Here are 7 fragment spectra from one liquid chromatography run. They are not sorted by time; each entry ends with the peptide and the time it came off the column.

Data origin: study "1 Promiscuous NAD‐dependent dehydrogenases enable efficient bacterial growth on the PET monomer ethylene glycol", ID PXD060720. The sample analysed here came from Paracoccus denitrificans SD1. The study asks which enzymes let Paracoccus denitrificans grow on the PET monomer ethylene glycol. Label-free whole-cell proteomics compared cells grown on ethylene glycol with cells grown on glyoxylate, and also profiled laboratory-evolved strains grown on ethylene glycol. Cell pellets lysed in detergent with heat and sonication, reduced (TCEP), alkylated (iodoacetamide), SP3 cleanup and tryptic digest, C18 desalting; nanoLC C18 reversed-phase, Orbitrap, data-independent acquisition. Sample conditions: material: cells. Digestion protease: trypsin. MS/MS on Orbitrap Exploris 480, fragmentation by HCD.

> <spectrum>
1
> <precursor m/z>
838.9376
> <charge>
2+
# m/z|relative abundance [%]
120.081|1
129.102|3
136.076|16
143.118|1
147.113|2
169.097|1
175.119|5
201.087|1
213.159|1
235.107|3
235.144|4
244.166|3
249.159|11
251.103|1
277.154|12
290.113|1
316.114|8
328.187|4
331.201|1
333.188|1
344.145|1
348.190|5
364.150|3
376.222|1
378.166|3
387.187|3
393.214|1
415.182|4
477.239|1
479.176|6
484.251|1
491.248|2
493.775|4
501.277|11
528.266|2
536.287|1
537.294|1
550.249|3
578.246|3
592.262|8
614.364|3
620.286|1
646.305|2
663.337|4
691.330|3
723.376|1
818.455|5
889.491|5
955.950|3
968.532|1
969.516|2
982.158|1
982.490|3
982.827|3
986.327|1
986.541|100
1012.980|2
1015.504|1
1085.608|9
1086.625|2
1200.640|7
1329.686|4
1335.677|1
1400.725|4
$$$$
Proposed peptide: LYAEDVPAGFLPATGR (confident)
Labelled peaks: 120.08 (immonium F), 136.08 (immonium Y), 169.10 (int(PA)), 175.12 (y1), 201.09 (int(AE)), 235.11 (int(YA)), 249.16 (a2), 277.15 (b2), 316.11 (int(AED)), 333.19 (y3), 344.15 (int(EDV)), 348.19 (b3), 364.15 (int(YAE)), 415.18 (int(AEDV)), 477.24 (b4), 479.18 (int(YAED)), 484.25 (y5-NH3), 493.78 (y10++), 501.28 (y5), 592.26 (b5), 614.36 (y6), 663.34 (a6), 691.33 (b6), 818.46 (y8), 889.49 (y9), 968.53 (y10-H2O), 969.52 (y10-NH3), 986.54 (y10), 1085.61 (y11), 1200.64 (y12), 1329.69 (y13), 1400.73 (y14)
RT: 72.3 min

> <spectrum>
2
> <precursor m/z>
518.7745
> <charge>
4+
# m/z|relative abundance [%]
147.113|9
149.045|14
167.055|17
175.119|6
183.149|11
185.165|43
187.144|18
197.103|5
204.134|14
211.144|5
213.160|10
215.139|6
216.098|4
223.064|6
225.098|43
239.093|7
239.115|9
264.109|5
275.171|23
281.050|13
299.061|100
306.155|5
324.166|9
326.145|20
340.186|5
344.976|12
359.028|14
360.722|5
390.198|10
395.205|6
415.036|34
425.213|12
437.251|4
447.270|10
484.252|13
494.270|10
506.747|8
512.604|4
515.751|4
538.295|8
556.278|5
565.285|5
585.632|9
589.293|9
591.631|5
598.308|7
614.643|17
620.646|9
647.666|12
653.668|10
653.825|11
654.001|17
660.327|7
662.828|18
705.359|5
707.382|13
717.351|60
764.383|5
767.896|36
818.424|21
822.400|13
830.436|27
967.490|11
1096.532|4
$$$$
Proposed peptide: IVSHTPIEVEHLGAAQDAGK (confident)
Labelled peaks: 147.11 (y1), 183.15 (int(PI-CO)), 185.17 (a2), 197.10 (int(SH-CO)), 204.13 (y2), 211.14 (int(PI)), 213.16 (b2), 225.10 (int(SH)), 239.12 (int(HT)), 275.17 (y3), 306.16 (int(VSH-H2O)), 324.17 (int(VSH)), 326.15 (int(SHT)), 340.19 (int(PIE)), 390.20 (y4), 425.21 (int(VSHT)), 437.25 (b4), 484.25 (y10++), 538.30 (b5), 589.29 (y6), 591.63 (y17+++), 598.31 (y12++), 620.65 (y18+++), 653.67 (y19+++), 653.83 (y13-H2O++), 654.00 (y19+++ 13C), 660.33 (y7), 662.83 (y13++), 705.36 (int(PIEVEH)), 717.35 (y8), 767.90 (y15++), 818.42 (y16++), 830.44 (y9), 967.49 (y10), 1096.53 (y11)
Probable second peptide in the scan: GGTLNVVGYR/2 at m/z 518.28, with 175.12 (y1), 216.10 (b3), 395.21 (y3), 494.27 (y4), 707.38 (y6)
RT: 38.1 min

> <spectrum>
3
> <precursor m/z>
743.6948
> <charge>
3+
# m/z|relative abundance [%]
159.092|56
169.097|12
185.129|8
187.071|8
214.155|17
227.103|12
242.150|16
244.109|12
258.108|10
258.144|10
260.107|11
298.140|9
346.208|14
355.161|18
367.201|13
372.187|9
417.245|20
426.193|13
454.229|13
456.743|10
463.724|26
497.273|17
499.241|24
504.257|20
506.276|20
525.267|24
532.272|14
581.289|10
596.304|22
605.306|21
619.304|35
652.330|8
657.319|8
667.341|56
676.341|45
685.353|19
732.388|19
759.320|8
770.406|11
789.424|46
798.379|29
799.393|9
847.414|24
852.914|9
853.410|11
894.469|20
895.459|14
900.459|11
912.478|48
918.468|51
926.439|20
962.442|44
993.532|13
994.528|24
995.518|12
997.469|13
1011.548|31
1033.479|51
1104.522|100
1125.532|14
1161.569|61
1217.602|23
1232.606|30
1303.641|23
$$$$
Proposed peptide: APEQVAAMQAAGWEIATHGYK (fairly confident)
Labelled peaks: 159.09 (immonium W), 169.10 (b2), 185.13 (int(IA)), 227.10 (int(PE)), 244.11 (int(GW)), 258.11 (int(EQ)), 260.11 (int(MQ)), 298.14 (b3), 355.16 (int(PEQ)), 367.20 (y3), 454.23 (int(PEQV)), 497.27 (a5), 504.26 (y4), 525.27 (b5), 581.29 (y10++), 596.30 (b6), 605.31 (y5), 652.33 (y12++), 667.34 (b7), 676.34 (y6), 789.42 (y7), 798.38 (b8), 852.91 (y16++), 853.41 (y16++ 13C), 900.46 (y8-H2O), 918.47 (y8), 926.44 (b9), 997.47 (b10), 1033.48 (b20-NH3++), 1125.53 (b12), 1161.57 (y10), 1232.61 (y11), 1303.64 (y12)
Probable second peptide in the scan: QIIGESGLNVIAADDLSDAAQK/3 at m/z 743.39, with 242.15 (b2), 346.21 (y3), 417.25 (y4), 532.27 (y5), 619.30 (y6), 685.35 (b7), 732.39 (y7), 847.41 (y8), 912.48 (b9), 962.44 (y9), 1011.55 (b10), 1104.52 (y11), 1217.60 (y12)
RT: 76.7 min

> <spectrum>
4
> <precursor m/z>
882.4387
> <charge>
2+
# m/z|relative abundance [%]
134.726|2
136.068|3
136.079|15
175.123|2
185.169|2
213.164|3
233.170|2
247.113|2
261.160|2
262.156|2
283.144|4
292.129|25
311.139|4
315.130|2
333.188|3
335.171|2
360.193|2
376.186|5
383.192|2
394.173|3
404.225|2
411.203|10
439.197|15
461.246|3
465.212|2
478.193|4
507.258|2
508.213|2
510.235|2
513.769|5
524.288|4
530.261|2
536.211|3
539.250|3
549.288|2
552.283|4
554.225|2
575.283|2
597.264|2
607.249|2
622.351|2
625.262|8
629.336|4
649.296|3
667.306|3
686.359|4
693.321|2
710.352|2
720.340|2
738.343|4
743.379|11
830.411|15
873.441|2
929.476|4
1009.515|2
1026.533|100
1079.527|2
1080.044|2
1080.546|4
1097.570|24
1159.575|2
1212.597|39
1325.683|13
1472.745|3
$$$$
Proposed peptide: GAYFIDAPVSGGPAGAASR (confident)
Labelled peaks: 261.16 (int(FI)), 283.14 (int(YF-CO)), 292.13 (b3), 311.14 (int(YF)), 333.19 (y3), 376.19 (int(FID)), 383.19 (int(DAPV)), 404.23 (y4), 411.20 (a4), 439.20 (b4), 461.25 (y5), 513.77 (y12++), 524.29 (a5), 539.25 (int(YFID)), 549.29 (y13++), 552.28 (b5), 629.34 (y7), 649.30 (b6-H2O), 667.31 (b6), 686.36 (y8), 710.35 (a7), 720.34 (b7-H2O), 738.34 (b7), 743.38 (y9), 830.41 (y10), 873.44 (precursor-H2O++), 929.48 (y11), 1009.52 (y12-NH3), 1026.53 (y12), 1080.55 (y13-NH3), 1097.57 (y13), 1212.60 (y14), 1325.68 (y15), 1472.75 (y16)
RT: 57.5 min

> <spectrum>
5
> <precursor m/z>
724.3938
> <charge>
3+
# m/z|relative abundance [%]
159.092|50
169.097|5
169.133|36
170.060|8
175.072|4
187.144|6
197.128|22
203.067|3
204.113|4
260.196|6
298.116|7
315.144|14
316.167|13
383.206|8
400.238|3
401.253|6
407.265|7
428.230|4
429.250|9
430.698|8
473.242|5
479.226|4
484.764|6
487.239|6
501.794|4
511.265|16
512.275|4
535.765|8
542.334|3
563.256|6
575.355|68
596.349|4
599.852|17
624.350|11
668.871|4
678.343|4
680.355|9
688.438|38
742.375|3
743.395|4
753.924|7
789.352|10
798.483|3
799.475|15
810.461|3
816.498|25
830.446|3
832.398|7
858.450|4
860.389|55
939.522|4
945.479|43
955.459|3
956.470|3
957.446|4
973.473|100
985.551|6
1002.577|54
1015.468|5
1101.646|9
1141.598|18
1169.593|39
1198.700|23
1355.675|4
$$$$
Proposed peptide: DSFGRPEAIPVWQLPAFIK (confident)
Labelled peaks: 159.09 (immonium W), 169.10 (int(PA)), 169.13 (int(PV-CO)), 175.07 (a2), 197.13 (int(PV)), 203.07 (b2), 260.20 (y2), 315.14 (int(WQ)), 316.17 (int(PAF)), 383.21 (int(RPE)), 400.24 (y7-NH3++), 407.27 (y3), 428.23 (int(WQL)), 429.25 (int(LPAF)), 430.70 (b8++), 487.24 (b9++), 501.79 (y8++), 511.27 (int(PVWQ)), 535.77 (b10++), 563.26 (b5), 575.36 (y5), 599.85 (y10++), 624.35 (int(PVWQL)), 678.34 (b12++), 688.44 (y6), 742.38 (b13++), 789.35 (b7), 799.48 (y7-NH3), 816.50 (y7), 832.40 (a8), 860.39 (b8), 945.48 (a9), 955.46 (b9-H2O), 956.47 (b9-H2O 13C), 973.47 (b9), 985.55 (y8-NH3), 1002.58 (y8), 1101.65 (y9), 1141.60 (a11), 1169.59 (b11), 1198.70 (y10), 1355.68 (b12)
RT: 102.1 min

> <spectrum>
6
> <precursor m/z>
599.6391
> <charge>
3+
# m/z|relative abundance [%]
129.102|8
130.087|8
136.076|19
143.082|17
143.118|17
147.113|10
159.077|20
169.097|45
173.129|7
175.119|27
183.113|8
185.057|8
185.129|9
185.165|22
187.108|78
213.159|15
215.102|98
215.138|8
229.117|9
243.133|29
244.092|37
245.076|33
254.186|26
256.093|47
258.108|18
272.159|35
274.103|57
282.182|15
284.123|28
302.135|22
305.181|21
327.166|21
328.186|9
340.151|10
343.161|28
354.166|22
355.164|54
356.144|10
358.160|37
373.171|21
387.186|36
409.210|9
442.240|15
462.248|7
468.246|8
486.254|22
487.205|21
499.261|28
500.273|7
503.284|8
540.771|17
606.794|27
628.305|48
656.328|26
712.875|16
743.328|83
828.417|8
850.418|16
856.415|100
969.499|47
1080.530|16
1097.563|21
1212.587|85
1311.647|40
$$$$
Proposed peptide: VDSAIVDQLLDEGHSAK (confident)
Labelled peaks: 129.10 (y1-H2O), 130.09 (y1-NH3), 147.11 (y1), 159.08 (int(SA)), 185.13 (int(AI)), 185.17 (int(IV-CO)), 187.11 (a2), 213.16 (int(IV)), 215.10 (b2), 229.12 (int(LD)), 244.09 (int(DQ)), 245.08 (int(DE)), 256.09 (int(DSA-H2O)), 272.16 (int(SAI)), 274.10 (int(DSA)), 284.12 (b3-H2O), 302.14 (b3), 305.18 (y3), 328.19 (int(IVD)), 340.15 (int(LDE-H2O)), 343.16 (int(VDQ)), 355.16 (b4-H2O), 358.16 (int(LDE)), 373.17 (b4), 387.19 (int(DSAI)), 442.24 (y4), 468.25 (b5-H2O), 486.25 (b5), 499.26 (y5), 540.77 (y10-NH3++), 606.79 (y11++), 628.31 (y6), 656.33 (y12++), 712.88 (y13++), 743.33 (y7), 828.42 (b8), 856.42 (y8), 969.50 (y9), 1080.53 (y10-NH3), 1097.56 (y10), 1212.59 (y11), 1311.65 (y12)
RT: 71.2 min

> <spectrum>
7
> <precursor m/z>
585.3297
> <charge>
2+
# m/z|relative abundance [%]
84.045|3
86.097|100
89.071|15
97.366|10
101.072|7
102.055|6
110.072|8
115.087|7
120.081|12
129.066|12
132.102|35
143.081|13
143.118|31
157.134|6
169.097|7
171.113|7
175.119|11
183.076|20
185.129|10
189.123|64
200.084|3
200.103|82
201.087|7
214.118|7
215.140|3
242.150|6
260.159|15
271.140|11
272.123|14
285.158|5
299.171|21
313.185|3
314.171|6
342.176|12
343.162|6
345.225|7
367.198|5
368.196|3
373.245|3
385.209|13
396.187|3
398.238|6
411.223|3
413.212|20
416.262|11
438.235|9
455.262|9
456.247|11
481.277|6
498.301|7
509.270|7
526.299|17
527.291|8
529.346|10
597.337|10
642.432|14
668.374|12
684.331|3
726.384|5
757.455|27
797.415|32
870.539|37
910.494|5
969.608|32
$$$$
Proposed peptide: AAAQAIAAELAGL (confident)
Labelled peaks: 84.05 (immonium E-H2O), 86.10 (immonium L/I), 101.07 (immonium Q), 102.06 (immonium E), 115.09 (a2), 129.07 (int(AG)), 132.10 (y1), 143.08 (b2), 157.13 (int(AI-CO)), 171.11 (y2-H2O), 183.08 (int(AE-H2O)), 185.13 (int(AI)), 189.12 (y2), 200.10 (int(AQ)), 201.09 (int(AE)), 214.12 (b3), 242.15 (y3-H2O), 260.16 (y3), 271.14 (int(AAQ)), 272.12 (int(AAE)), 313.19 (int(QAI)), 314.17 (int(AEL)), 342.18 (b4), 373.25 (y4), 385.21 (int(IAAE)), 396.19 (b5-NH3), 413.21 (b5), 498.30 (a6), 509.27 (b6-NH3), 526.30 (b6), 597.34 (b7), 668.37 (b8), 757.46 (y8), 797.42 (b9), 910.49 (b10)
RT: 94.2 min